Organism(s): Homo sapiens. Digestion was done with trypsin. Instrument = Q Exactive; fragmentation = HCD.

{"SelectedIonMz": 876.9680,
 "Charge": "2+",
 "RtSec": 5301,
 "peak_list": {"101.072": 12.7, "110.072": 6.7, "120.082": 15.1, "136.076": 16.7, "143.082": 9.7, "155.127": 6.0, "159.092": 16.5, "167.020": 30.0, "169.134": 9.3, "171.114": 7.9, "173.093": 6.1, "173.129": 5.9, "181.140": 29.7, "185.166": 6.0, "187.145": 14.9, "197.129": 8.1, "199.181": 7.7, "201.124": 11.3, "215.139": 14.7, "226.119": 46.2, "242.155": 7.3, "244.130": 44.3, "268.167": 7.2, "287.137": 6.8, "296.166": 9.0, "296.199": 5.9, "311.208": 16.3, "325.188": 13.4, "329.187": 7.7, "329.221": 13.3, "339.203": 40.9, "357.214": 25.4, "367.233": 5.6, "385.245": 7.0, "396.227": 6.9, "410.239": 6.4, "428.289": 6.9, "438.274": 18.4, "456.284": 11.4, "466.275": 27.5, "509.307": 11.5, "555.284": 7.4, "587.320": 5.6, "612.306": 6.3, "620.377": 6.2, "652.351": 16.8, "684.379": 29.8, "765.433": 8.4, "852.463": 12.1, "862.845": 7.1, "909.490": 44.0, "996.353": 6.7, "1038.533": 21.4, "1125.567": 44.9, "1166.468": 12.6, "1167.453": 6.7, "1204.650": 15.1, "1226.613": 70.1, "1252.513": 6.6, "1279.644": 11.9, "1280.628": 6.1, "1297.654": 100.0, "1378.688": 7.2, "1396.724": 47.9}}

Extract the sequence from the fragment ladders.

The precursor m/z of 876.9680 at charge 2+ translates to a neutral mass of 1751.921 Da.

Take water plus a proton (19.018) as the start and read the y series from the C-terminus:
y1 181.140: +162.122 = R(+6.02)
y2 296.166: +115.026 = D
y4 466.275: +170.109 = a gap, perhaps A + V, or G + L/I
y5 652.351: +186.076 = W
y6 765.433: +113.082 = L/I
y7 852.463: +87.030 = S
y8 909.490: +57.027 = G
y9 1038.533: +129.043 = E
y10 1125.567: +87.034 = S
y11 1226.613: +101.046 = T
y12 1297.654: +71.041 = A
y13 1396.724: +99.070 = V
How far from the last y ion to MH+? 356.20 = residues left unassigned

b ions in order from the N-terminus, measured from a proton (1.007):
b2 143.082: +142.075 = a mass that would fit A + A
b3 244.130: +101.048 = T
b4 357.214: +113.084 = L/I
b5 456.284: +99.070 = V

These steps get as far as [142.075]TLVATSEGSLW[170.109]DR[+6.0201], leaving the gaps open. L = Leu or Ile.

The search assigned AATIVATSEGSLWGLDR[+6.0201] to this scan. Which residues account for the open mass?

Gap 142.075 -> AA (142.074)
Gap 170.109 -> GL (170.106)
The whole peptide comes to 1751.915 Da, against 1751.921 measured.

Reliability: very high, 99%
Interpreted peaks:
m/z 143.082: b2
m/z 159.092: imm. W
m/z 171.114: VA internal
m/z 173.093: AT internal
m/z 173.129: SL-CO internal
m/z 181.140: y1
m/z 187.145: TI-CO internal
m/z 197.129: TI-H2O internal
m/z 201.124: SL internal
m/z 215.139: TI internal
m/z 226.119: b3-H2O
m/z 244.130: b3
m/z 296.166: y2
m/z 329.221: a4
m/z 339.203: b4-H2O
m/z 357.214: b4
m/z 385.245: ATIV internal
m/z 428.289: a5
m/z 438.274: b5-H2O
m/z 456.284: b5
m/z 466.275: y4
m/z 509.307: b6-H2O
m/z 652.351: y5
m/z 765.433: y6
m/z 852.463: y7
m/z 909.490: y8
m/z 1038.533: y9
m/z 1125.567: y10
m/z 1226.613: y11
m/z 1279.644: y12-H2O
m/z 1280.628: y12-NH3
m/z 1297.654: y12
m/z 1396.724: y13